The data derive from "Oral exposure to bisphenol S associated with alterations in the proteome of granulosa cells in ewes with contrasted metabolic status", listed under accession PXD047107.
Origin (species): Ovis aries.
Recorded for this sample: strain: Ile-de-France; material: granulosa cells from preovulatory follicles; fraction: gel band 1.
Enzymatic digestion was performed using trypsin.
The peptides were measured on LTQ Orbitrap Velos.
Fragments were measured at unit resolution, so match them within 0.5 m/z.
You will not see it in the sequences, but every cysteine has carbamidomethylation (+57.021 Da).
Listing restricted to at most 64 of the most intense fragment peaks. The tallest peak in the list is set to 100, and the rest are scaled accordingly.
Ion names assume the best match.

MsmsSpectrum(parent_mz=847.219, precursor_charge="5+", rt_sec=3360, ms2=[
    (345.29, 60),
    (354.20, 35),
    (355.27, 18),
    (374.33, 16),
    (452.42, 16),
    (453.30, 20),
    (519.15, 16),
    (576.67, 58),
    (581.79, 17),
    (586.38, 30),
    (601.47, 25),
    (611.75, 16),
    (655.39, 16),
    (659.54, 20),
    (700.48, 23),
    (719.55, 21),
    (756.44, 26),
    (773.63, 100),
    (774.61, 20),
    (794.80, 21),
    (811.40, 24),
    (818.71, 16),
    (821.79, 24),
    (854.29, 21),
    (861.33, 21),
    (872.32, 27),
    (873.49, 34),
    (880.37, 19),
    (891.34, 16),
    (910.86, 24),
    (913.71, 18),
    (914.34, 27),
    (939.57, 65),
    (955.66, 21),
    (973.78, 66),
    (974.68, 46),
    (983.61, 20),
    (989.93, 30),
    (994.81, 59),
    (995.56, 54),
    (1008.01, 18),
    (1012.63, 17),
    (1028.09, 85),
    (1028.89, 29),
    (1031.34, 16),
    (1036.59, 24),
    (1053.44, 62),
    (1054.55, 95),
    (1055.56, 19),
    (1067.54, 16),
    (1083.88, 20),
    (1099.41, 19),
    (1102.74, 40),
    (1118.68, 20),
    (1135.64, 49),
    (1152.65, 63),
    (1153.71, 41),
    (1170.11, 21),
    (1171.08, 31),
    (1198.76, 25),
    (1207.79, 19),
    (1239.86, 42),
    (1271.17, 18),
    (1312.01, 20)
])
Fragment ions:
773.63 → y7
973.78 → y9
939.57 → b8
1152.65 → b10
1053.44 → b9
345.29 → y3
994.81 → y25³⁺
974.68 → y9 iso1
1239.86 → y11
1153.71 → b10 iso1
1102.74 → y10
354.20 → b3
756.44 → y7-NH3
1036.59 → b9-NH3
955.66 → y9-H2O
1170.11 → b20²⁺
659.54 → y6
453.30 → b4
774.61 → y7 iso1
913.71 → y23³⁺
Sequences that fit:
#1 [-17.0265]-QNQVKDNENVVNEYSSHLEKHQLYIHETVNSNIPTK: 90%
Molecular formula: C183H283N53O63
Cleavages seen: 14 of 35